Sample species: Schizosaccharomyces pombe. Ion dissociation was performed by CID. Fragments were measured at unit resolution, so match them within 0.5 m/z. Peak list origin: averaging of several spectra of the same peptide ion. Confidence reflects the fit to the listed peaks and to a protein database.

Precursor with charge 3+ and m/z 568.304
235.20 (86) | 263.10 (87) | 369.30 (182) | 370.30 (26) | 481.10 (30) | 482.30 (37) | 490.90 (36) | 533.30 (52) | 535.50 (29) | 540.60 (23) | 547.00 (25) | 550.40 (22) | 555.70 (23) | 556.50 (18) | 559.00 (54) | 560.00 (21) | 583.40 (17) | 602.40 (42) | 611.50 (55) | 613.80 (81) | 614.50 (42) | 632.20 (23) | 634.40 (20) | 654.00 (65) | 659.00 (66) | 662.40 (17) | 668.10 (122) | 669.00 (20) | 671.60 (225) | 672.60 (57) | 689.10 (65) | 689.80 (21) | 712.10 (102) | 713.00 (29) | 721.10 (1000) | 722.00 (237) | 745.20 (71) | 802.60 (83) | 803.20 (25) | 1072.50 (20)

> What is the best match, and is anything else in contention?
VYVDM[+15.9949]VFLHTLPPR (confidence 99%)

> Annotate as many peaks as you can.
ion	m/z
y12 2+	721.10
y11 2+	671.60
y3	369.30
b11 2+	668.10
y12-H2O 2+	712.10
b2	263.10
a2	235.20
y13 2+	802.60
y10 2+	613.80
b11-H2O 2+	659.00
b10 2+	611.50
b10-H2O 2+	602.40
y4	482.30
y8 2+	490.90
y12 3+	481.10
y13 3+	535.50
y3 M+1	370.30
y9 2+	540.60
y5	583.40

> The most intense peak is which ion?
m/z 721.10 corresponds to y12 2+, i.e. the last 12 residues (VDMVFLHTLPPR), charge 2+.

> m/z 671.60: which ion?
The peak at m/z 671.60 is y11 2+: the last 11 residues (DMVFLHTLPPR), charge 2+.

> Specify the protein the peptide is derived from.
Pentafunctional AROM polypeptide (aro1, Q9P7R0), residues 173 to 186.